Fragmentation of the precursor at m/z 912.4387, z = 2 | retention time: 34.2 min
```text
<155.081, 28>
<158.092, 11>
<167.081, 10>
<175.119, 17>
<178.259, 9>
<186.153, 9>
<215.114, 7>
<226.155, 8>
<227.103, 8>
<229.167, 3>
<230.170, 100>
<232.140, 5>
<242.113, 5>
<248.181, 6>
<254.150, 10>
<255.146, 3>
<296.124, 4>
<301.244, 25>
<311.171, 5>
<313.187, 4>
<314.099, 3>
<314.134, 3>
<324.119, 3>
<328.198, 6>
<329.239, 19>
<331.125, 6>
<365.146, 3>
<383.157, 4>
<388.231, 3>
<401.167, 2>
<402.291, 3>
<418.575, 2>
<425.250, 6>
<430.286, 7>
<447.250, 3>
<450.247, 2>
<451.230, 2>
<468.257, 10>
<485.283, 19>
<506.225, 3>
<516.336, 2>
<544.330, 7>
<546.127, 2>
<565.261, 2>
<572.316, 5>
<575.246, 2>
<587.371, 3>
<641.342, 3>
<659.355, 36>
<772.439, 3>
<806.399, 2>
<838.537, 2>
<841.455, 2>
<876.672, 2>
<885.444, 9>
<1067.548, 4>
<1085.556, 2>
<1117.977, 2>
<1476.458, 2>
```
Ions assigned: 175.119 y1 +R; 232.140 y2 +G; 388.231 y4 +GV; 485.283 y5 +P; 572.316 y6 +S; 329.239 b1 +[TMT6plex]-V; 430.286 b2 +T; 544.330 b3 +N; 659.355 b4 +D; 772.439 b5 +I; 158.092 y1-NH3; 215.114 y2-NH3; 468.257 y5-NH3; 641.342 b4-H2O; 841.455 b6-H2O; 1067.548 b8-H2O; 301.244 a1; 402.291 a2; 516.336 a3; 242.113 SPG internal; 254.150 PGV internal; 296.124 SPE-H2O internal; 311.171 PGVG internal; 314.134 SPE internal; 331.125 TND internal; 230.170 intact tag
Call: [TMT6plex]-VTNDISPES[Phospho]SPGVGR
Assignment confidence: 0.75
Alternative assignments: [TMT6plex]-VTNDISPESS[Phospho]PGVGR 0.15; [TMT6plex]-VTNDIS[Phospho]PESSPGVGR 0.10
The peaks do not settle the modification site.

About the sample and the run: The sample derives from Homo sapiens. Recorded for this sample: strain: SGBS; material: preadipocyte cells; extract: TiO2-enriched phosphopeptides; multiplexed conditions: control and GPR146 knockdown, 3 replicates each. enzyme=trypsin. Fragmentation was carried out by HCD, with Orbitrap Fusion Lumos as the instrument.